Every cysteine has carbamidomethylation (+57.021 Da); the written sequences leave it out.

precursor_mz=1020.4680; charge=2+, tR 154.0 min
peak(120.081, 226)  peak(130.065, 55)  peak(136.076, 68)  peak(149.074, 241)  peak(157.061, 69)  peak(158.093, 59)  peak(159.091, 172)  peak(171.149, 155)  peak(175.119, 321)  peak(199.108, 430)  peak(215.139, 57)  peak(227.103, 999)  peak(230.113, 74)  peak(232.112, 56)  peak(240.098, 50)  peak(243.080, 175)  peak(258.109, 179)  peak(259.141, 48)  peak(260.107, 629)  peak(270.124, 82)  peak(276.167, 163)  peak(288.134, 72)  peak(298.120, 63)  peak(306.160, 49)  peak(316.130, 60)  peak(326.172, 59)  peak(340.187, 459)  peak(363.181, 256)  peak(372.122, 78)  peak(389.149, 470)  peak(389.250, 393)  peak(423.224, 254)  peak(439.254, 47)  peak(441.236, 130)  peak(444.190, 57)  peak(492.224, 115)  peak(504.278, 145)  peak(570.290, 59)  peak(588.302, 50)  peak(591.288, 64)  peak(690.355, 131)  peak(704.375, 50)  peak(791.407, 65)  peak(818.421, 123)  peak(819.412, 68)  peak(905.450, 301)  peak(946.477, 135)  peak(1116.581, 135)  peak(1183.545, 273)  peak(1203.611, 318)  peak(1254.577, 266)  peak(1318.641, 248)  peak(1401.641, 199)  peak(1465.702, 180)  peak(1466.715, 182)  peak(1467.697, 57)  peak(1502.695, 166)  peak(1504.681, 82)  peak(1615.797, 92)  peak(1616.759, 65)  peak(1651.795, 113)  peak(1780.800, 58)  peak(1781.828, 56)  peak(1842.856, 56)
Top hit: MQEWFDSGLQQWDITR
Estimated confidence: near certain, 99%
Modified residues: none; Mass error: +0.4 ppm; Matched intensity: 48%; From protein: Methionine--tRNA ligase (metG, B4ESY6); Location: 219-234; Organism: Proteus mirabilis; Order not shown by the fragments: M1-Q2, G8-L9
What each peak is: 120.081 imm(F), 158.093 y1-NH3, 159.091 imm(W), 175.119 y1, 215.139 int(IT), 230.113 int(QE-CO), 232.112 a2, 240.098 int(QE-H2O), 243.080 b2-NH3, 258.109 int(QE), 259.141 y2-NH3, 260.107 b2, 276.167 y2, 288.134 int(EW-CO), 298.120 int(EW-H2O), 316.130 int(EW), 372.122 b3-NH3, 389.149 b3, 389.250 y3, 444.190 int(QEW), 504.278 y4, 690.355 y5, 818.421 y6, 946.477 y7, 1116.581 y9, 1203.611 y10, 1318.641 y11, 1465.702 y12, 1466.715 y12 M+1, 1651.795 y13
Further peaks fit a co-eluting peptide: VVPELTFAYDNSLVEGMR [z=2] - 306.160 y2, 363.181 y3, 492.224 y4, 591.288 y5, 704.375 y6, 791.407 y7, 905.450 y8, 1183.545 y10, 1254.577 y11, 1401.641 y12, 1502.695 y13

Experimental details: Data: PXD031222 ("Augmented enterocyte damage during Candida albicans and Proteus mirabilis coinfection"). Species listed for the study: Candida albicans and Proteus mirabilis HI4320. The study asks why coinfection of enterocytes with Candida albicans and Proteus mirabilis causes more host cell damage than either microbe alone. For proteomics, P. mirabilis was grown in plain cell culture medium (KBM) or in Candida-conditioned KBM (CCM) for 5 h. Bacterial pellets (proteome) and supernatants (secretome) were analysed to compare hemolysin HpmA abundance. Recorded for this sample: strain: HI4320; medium: KBM cell culture medium; treatment: none (unconditioned medium); time: 5 h. Enzyme: trypsin. Data were collected on Q Exactive HF.